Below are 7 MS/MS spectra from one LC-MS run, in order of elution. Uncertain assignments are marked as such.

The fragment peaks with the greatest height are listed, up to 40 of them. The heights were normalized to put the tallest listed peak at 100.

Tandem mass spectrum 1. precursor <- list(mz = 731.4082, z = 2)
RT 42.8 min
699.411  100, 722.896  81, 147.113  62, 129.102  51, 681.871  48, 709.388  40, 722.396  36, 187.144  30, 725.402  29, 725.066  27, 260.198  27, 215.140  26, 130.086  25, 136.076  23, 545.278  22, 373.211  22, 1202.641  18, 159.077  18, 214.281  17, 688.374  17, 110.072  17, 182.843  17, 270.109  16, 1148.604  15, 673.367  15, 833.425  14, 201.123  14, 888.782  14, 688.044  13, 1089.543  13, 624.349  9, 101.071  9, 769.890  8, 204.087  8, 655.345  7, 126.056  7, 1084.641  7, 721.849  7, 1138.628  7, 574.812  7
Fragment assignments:
y1 +K: 147.113
y2 +L: 260.198
y9: 1148.604
y9^2: 574.812
y10^2 +V: 624.349
b2 +TL: 215.140
b9: 1089.543
b9^2: 545.278
b10 +I: 1202.641
y1-18: 129.102
y1-17: 130.086
b10-64: 1138.628
a2: 187.144
prec-64^2: 699.411
prec-18^2: 722.396
prec-17^2: 722.896
imm. Q: 101.071
Likeliest peptide: TLVM(+15.99)EQRSQILK (probable)
Modified residues: oxidation on M4
Intensity explained: 57%
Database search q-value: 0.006
Protein: Solute carrier family 12 member 5 (Slc12a5, Q91V14)
Observed mass: 1460.802 Da

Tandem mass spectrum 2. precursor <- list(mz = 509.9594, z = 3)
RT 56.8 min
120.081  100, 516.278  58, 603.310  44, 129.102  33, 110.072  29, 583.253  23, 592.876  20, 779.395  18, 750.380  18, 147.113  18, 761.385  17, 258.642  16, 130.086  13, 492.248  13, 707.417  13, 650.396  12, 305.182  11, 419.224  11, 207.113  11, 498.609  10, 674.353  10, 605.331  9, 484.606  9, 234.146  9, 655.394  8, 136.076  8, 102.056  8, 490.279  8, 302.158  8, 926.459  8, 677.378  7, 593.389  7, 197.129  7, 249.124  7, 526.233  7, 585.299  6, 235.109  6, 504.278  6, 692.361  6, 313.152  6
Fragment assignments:
y1 +K: 147.113
y10^2: 592.876
y11^2 +D: 650.396
y12^2 +N: 707.417
y1-18: 129.102
y1-17: 130.086
prec-17^3: 504.278
imm. E: 102.056
Likeliest peptide: NNDVRLELSRLAK (probable)
Modified residues: none
Intensity explained: 19%
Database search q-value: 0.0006
Protein: Neurexin-1 (Nrxn1, Q9CS84)
Observed mass: 1526.856 Da

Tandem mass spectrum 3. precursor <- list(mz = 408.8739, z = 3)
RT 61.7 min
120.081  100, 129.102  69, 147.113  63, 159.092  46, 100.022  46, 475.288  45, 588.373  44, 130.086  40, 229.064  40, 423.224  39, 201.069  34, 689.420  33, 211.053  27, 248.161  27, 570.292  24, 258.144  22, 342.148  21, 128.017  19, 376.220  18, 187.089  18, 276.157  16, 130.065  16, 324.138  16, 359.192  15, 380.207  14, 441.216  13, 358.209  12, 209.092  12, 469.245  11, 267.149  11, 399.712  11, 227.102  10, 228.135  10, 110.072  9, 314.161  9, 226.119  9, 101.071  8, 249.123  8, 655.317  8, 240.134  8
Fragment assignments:
y1 +K: 147.113
y2 +E: 276.157
y3 +F: 423.224
y4 +F: 570.292
b4: 469.245
b5 +W: 655.317
y1-18: 129.102
y1-17: 130.086
y2-18: 258.144
b2-17: 226.119
imm. F: 120.081
imm. W: 159.092
Likeliest peptide: NKPEWFFEK (secure)
Modified residues: none
Intensity explained: 45%
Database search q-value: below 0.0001
Protein: Glutathione S-transferase omega-1 (Gsto1, O09131)
Observed mass: 1223.600 Da

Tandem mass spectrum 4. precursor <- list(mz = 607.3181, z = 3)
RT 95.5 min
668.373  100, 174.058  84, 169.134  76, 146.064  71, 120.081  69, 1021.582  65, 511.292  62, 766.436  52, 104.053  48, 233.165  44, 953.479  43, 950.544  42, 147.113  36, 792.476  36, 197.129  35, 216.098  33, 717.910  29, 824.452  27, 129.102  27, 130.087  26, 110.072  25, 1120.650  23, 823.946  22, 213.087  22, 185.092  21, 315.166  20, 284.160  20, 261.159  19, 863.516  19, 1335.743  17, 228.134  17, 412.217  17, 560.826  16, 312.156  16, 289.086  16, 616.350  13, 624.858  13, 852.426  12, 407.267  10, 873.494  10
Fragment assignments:
y1 +K: 147.113
y7: 792.476
y8 +A: 863.516
y9 +S: 950.544
y10 +A: 1021.582
y10^2: 511.292
y11 +V: 1120.650
y11^2: 560.826
y12^2 +Q: 624.858
y13 +S: 1335.743
y13^2: 668.373
y14^2 +V: 717.910
y15^2 +P: 766.436
y16^2 +D: 823.946
b1 +(+42.01)-M: 174.058
b2 +D: 289.086
y1-18: 129.102
y1-17: 130.087
y12-17^2: 616.350
a1: 146.064
int. PV-28: 169.134
int. DP-28: 185.092
int. PV: 197.129
int. DP: 213.087
int. SQ: 216.098
int. QV: 228.134
int. PVS: 284.160
int. DPV: 312.156
int. VSQ: 315.166
int. PVSQ: 412.217
imm. M: 104.053
imm. F: 120.081
y16^2 isotope: 824.452
Likeliest peptide: (+42.01)-MDPVSQVASAGTFRALK (secure)
Modified residues: acetylation on the N-terminus
Intensity explained: 88%
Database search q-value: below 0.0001
Protein: Isoform 2 of Synaptoporin (Synpr, Q8BGN8-2)
Observed mass: 1818.932 Da

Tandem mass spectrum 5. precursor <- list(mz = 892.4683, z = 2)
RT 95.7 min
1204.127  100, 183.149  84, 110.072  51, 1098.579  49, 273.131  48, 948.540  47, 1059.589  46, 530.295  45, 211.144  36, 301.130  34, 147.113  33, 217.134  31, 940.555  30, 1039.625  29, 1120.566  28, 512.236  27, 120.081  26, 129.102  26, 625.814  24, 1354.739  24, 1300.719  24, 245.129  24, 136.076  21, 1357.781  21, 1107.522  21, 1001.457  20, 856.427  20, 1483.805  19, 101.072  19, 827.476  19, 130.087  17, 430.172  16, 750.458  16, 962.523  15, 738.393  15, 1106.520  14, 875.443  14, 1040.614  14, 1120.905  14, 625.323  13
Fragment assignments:
y1 +K: 147.113
y7: 827.476
y8 +L: 940.555
y9 +V: 1039.625
y12 +TDV: 1354.739
y13 +E: 1483.805
b2 +NW: 301.130
b3 +E: 430.172
y1-18: 129.102
y1-17: 130.087
a2: 273.131
imm. H: 110.072
Likeliest peptide: NWETDVVLTDTLHLK (probable)
Modified residues: none
Intensity explained: 29%
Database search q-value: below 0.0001
Observed mass: 1782.922 Da

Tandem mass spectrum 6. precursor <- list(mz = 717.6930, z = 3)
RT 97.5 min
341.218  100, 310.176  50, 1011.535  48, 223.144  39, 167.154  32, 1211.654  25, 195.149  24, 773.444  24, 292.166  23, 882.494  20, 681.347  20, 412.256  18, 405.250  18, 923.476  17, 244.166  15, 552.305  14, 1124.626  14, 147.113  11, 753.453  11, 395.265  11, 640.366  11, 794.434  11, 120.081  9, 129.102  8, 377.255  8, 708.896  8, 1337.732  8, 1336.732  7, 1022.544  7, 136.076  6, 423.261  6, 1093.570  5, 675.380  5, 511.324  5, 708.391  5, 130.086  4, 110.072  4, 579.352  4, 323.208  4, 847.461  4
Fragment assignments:
y1 +K: 147.113
y12^2: 675.380
y14^2 +PV: 773.444
y1-18: 129.102
y1-17: 130.086
imm. F: 120.081
Likeliest peptide: DDNNM(+15.99)PVTARVVFIFGPDK (uncertain)
Observed mass: 2150.057 Da

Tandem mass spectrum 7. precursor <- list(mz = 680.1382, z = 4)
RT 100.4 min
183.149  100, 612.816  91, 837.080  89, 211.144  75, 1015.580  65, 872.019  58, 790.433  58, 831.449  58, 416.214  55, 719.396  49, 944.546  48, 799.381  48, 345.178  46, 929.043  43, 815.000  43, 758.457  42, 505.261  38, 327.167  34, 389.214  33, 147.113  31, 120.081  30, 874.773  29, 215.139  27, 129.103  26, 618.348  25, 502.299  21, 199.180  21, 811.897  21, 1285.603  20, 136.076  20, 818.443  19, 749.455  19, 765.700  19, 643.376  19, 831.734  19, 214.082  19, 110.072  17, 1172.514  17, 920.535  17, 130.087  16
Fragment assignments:
y1 +K: 147.113
y5: 505.261
y6 +L: 618.348
y7 +T: 719.396
y8 +A: 790.433
b13^2: 758.457
b14^2 +I: 815.000
b15^2 +N: 872.019
b16^2 +N: 929.043
b17^3 +A: 643.376
y1-18: 129.103
y1-17: 130.087
b13-18^2: 749.455
b16-17^2: 920.535
a2: 215.139
Likeliest peptide: ELPRPEGLQRLLLINNAATLGDVSK (probable)
Modified residues: none
Intensity explained: 34%
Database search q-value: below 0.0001
Protein: Sepiapterin reductase (Spr, Q64105)
Observed mass: 2716.524 Da

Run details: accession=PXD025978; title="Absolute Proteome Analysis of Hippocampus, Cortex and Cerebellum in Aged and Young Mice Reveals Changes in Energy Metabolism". The sample was taken from Mus musculus. Conditions of this sample: strain: C57BL/10J; extract: SDS lysate, MED FASP LysC and trypsin digest. Proteins were digested with trypsin. Tandem mass spectra were obtained on Q Exactive HF by means of HCD fragmentation.